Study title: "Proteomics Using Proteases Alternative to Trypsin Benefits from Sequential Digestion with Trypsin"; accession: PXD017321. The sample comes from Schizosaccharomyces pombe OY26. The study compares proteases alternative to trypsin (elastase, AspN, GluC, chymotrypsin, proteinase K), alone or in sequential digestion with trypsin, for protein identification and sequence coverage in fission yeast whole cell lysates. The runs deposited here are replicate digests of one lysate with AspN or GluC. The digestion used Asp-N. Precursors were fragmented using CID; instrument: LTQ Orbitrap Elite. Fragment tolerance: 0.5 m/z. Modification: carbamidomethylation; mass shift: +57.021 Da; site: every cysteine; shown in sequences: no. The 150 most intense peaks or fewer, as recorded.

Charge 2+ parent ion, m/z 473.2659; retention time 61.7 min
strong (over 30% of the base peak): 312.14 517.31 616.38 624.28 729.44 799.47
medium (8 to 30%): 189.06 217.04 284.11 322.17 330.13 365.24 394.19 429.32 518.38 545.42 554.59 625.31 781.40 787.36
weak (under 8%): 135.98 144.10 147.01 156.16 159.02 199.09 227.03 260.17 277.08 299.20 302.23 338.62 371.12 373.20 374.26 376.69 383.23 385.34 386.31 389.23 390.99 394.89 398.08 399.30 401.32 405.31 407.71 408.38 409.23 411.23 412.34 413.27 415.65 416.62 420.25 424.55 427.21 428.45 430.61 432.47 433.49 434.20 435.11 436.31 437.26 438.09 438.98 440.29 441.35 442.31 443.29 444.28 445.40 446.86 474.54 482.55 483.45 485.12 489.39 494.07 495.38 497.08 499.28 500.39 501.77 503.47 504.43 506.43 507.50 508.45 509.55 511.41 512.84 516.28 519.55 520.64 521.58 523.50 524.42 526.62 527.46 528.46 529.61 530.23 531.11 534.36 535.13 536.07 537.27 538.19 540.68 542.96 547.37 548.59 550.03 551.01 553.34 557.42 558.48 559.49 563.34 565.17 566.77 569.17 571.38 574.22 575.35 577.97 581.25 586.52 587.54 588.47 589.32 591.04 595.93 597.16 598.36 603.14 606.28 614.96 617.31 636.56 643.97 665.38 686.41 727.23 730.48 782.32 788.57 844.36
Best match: DTIVKEIQ (prob. 0.99)
Modified residues: none
Chemical formula: C41H72N10O15
Mass error: -0.6 ppm
Cleavages seen: 6 of 7
Protein: Probable proteasome subunit alpha type-4 (pre6, Q10329)
Protein positions: 226-233
Observed mass: 944.517 Da
Residues whose order the peaks leave open: D1-T2
Fragment ions: 147.01 (y1) | 260.17 (y2) | 389.23 (y3) | 517.31 (y4) | 616.38 (y5) | 729.44 (y6) | 365.24 (y6++) | 217.04 (b2) | 330.13 (b3) | 429.32 (b4) | 557.42 (b5) | 686.41 (b6) | 799.47 (b7) | 499.28 (y4-H2O) | 199.09 (b2-H2O) | 312.14 (b3-H2O) | 411.23 (b4-H2O) | 781.40 (b7-H2O) | 189.06 (a2) | 412.34 (b4-H2O M+1) | 518.38 (y4 M+1) | 617.31 (y5 M+1) | 730.48 (y6 M+1) | 782.32 (b7-H2O M+1)